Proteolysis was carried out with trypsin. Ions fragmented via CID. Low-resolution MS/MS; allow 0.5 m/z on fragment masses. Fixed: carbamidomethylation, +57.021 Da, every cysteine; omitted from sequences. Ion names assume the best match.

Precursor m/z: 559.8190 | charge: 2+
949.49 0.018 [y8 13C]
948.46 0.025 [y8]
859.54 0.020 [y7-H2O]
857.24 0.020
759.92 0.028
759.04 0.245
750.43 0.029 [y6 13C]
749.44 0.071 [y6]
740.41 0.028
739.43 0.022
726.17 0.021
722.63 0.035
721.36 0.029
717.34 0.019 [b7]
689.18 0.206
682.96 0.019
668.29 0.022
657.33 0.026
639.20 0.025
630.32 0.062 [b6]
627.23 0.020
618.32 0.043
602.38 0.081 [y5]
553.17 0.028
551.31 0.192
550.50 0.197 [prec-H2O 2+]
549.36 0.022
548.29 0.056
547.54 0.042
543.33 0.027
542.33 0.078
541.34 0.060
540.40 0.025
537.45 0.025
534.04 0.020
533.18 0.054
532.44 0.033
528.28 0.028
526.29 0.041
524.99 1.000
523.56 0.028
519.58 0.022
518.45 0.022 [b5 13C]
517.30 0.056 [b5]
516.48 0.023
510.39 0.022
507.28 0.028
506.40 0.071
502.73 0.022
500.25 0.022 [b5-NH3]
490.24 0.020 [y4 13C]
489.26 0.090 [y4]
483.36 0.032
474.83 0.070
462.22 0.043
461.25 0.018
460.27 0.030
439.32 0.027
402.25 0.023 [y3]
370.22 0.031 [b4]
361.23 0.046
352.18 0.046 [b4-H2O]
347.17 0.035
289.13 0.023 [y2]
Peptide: AVAQFISINR
Probability correct: 0.99
PTMs: none
Chemical formula: C50H83N15O14
Theoretical neutral mass: 1117.6244 Da
Mass error: -0.8 ppm
Share of listed intensity explained: 22%
Bond coverage: 6 of 9
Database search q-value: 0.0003